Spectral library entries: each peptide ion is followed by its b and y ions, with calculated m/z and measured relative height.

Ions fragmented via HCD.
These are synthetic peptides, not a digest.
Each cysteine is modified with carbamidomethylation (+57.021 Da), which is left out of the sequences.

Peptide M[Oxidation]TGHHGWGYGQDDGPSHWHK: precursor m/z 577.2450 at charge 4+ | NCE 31
424.712,100% = y7++
742.321,83% = y13++
632.279,74% = y11++
147.113,47% = y1
848.416,40% = y7
470.251,34% = y3
863.871,32% = y15++
539.739,31% = y9++
614.751,30% = b11++
482.225,28% = y8++
607.310,26% = y4
284.172,26% = y2
686.630,25% = y18+++
674.936,24% = b18+++
694.342,24% = y5
440.680,16% = b8++
720.312,16% = y19+++
1078.470,13% = y9
791.395,13% = y6
396.201,11% = y6++
729.778,11% = b13++
550.722,10% = b10++
880.352,10% = b8
557.243,10% = y14+++
621.936,10% = y16+++
672.265,10% = b12++
963.443,10% = y8
835.361,9% = y14++
637.251,9% = b6
249.090,8% = b2
443.171,8% = b4

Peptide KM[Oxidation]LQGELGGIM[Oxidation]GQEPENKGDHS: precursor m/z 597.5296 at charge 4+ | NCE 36
703.344,100% = b6
883.390,94% = y8
106.050,69% = y1
672.778,69% = y12++
442.199,55% = y8++
243.109,55% = y2
599.260,41% = y11++
574.302,39% = b5
786.338,34% = y7
786.341,34% = y15++
415.157,32% = y4
930.471,31% = b9
543.252,29% = y5
657.295,26% = y6
517.280,22% = b4
562.258,16% = y16+++
195.114,14% = b3++
816.428,13% = b7
1197.513,11% = y11
276.138,11% = b2
486.549,11% = y13+++
873.450,10% = b8
448.854,9% = y12+++
329.151,9% = y6++
677.328,9% = b19+++
358.136,9% = y3
1012.433,8% = y9
259.144,8% = b4++
437.229,7% = b8++
465.739,7% = b9++
272.130,5% = y5++

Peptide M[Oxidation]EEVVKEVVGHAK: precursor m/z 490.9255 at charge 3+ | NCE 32
511.299,100% = y5
412.230,85% = y4
147.113,74% = y1
597.846,63% = y11++
739.410,59% = y7
610.367,54% = y6
662.367,45% = y12++
505.196,30% = b4
434.256,29% = y8++
533.324,26% = y10++
483.790,25% = y9++
406.128,23% = b3
277.085,18% = b2
867.505,17% = y8
604.265,15% = b5
355.209,14% = y3
218.150,14% = y2
370.208,12% = y7++

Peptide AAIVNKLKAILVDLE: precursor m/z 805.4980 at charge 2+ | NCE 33
256.166,100% = b3
675.429,79% = b13++
261.145,48% = y2
1022.672,33% = b10
148.060,33% = y1
710.456,31% = b7
355.234,23% = b4
909.588,18% = b9
1135.756,18% = b11
143.081,18% = b2
376.171,16% = y3
1234.825,15% = b12
1255.762,14% = y11
455.298,13% = b9++
511.840,12% = b10++
568.382,12% = b11++
597.372,11% = b6
838.551,11% = b8
475.240,9% = y4
900.540,9% = y8
1013.624,8% = y9
588.324,8% = y5
469.277,8% = b5
1354.830,8% = y12
731.971,8% = b14++
1349.851,7% = b13
617.916,7% = b12++
1141.719,5% = y10

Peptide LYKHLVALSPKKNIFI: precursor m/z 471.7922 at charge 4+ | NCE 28
591.026,100% = y15+++
132.102,83% = y1
615.384,32% = y11++
279.170,31% = y2
460.290,31% = b12+++
536.671,30% = y14+++
740.456,28% = y13++
671.926,20% = y12++
585.022,20% = b15+++
377.734,19% = b6++
542.309,18% = b4
493.973,18% = y13+++
469.795,17% = b8++
513.311,14% = b9++
498.305,14% = b13+++
430.274,12% = y7++
328.200,12% = b5++
277.155,11% = b2
448.287,9% = y12+++
655.393,9% = b5
536.000,8% = b14+++
530.332,8% = y9++
413.253,8% = b7++
634.392,7% = y5
271.658,7% = b4++
859.540,6% = y7
410.592,6% = y11+++

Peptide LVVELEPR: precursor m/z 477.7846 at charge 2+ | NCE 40
272.172,100% = y2
742.409,87% = y6
175.119,54% = y1
213.160,48% = b2
514.298,42% = y4
643.341,40% = y5
841.478,11% = y7
401.214,8% = y3

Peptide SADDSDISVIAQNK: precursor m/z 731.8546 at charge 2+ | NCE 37
460.251,100% = y4
159.076,80% = b2
261.156,65% = y2
759.436,57% = y7
573.336,55% = y5
274.103,37% = b3
389.214,23% = y3
389.130,21% = b4
672.404,17% = y6
872.520,14% = y8
591.189,14% = b6
147.113,11% = y1
987.547,10% = y9
476.162,7% = b5
1074.579,7% = y10
1304.633,5% = y12
1189.606,2% = y11
704.273,2% = b7

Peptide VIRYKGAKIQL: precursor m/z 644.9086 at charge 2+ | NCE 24
579.361,100% = b10++
515.332,36% = b9++
1029.657,32% = b9
260.160,21% = y2
916.573,20% = b8
458.790,10% = b8++
501.340,10% = y4
373.245,10% = y3
660.419,6% = b5
629.398,6% = y6
788.478,5% = b7
369.261,4% = b3
920.556,2% = y8
213.160,1% = b2
132.102,1% = y1

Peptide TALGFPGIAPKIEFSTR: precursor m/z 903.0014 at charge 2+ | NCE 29
1315.737,100% = y12
658.372,84% = y12++
977.541,35% = y8
1048.579,25% = y9
343.198,16% = b4
760.417,11% = y14++
731.906,11% = y13++
490.266,10% = b5
1218.684,10% = y11
816.959,10% = y15++
173.092,7% = b2
510.267,6% = y4
1519.827,6% = y14
286.176,5% = b3
1161.663,4% = y10
639.310,4% = y5
752.394,3% = y6
1462.805,3% = y13
524.793,3% = y9++
828.461,2% = b9
175.119,2% = y1
757.424,2% = b8
489.274,2% = y8++
644.340,2% = b7
609.846,2% = y11++
880.489,2% = y7
363.199,2% = y3
852.478,1% = y16++
587.319,1% = b6
581.335,1% = y10++
1295.736,1% = b13
1166.693,1% = b12
276.167,1% = y2
1632.911,1% = y15

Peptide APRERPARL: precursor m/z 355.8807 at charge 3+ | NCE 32
456.293,100% = y4
305.675,45% = b5++
371.222,23% = y6++
306.701,21% = y5++
228.650,17% = y4++
325.198,16% = b3
359.240,16% = y3
454.241,12% = b4
389.720,12% = b7++
169.097,10% = b2
497.799,9% = y8++
354.201,8% = b6++
707.395,7% = b6
288.203,6% = y2
132.102,6% = y1
778.432,2% = b7

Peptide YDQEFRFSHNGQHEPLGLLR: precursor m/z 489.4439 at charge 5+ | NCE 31
458.309,100% = y4
668.445,89% = y6
334.726,36% = y6++
571.393,34% = y5
175.119,19% = y1
288.203,17% = y2
755.329,12% = b12++
279.098,9% = b2
401.287,8% = y3
662.789,7% = b10++
679.685,6% = y17+++
592.589,5% = b14+++
617.339,5% = y11++
797.488,5% = y7
691.300,4% = b11++
636.671,4% = y16+++
549.575,4% = b13+++
823.858,3% = b13++
719.336,3% = b18+++
467.777,3% = y8++
560.317,2% = y10++
934.547,1% = y8
407.156,1% = b3
624.940,1% = b15+++
286.200,1% = y5++

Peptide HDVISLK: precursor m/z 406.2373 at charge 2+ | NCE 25
147.113,100% = y1
674.408,46% = y6
552.278,45% = b5
253.093,34% = b2
465.246,27% = b4
559.381,19% = y5
260.197,18% = y2
347.229,13% = y3

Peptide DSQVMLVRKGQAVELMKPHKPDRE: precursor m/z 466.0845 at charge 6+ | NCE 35
516.241,100% = y4
148.060,80% = y1
439.728,48% = y7++
690.359,27% = y11++
644.336,22% = y5
258.624,22% = y4++
625.837,21% = y10++
878.448,20% = y7
503.775,20% = y8++
391.201,18% = y6++
304.162,16% = y2
203.066,14% = b2
569.295,14% = y9++
460.575,10% = y11+++
322.672,7% = y5++
739.893,7% = y12++
552.303,7% = b15+++
419.188,7% = y3
781.395,7% = y6
744.420,6% = y19+++
706.725,5% = y18+++
529.295,5% = b9++
417.561,5% = y10+++
293.487,4% = y7+++
331.125,4% = b3
775.411,4% = y13++
438.571,3% = b12+++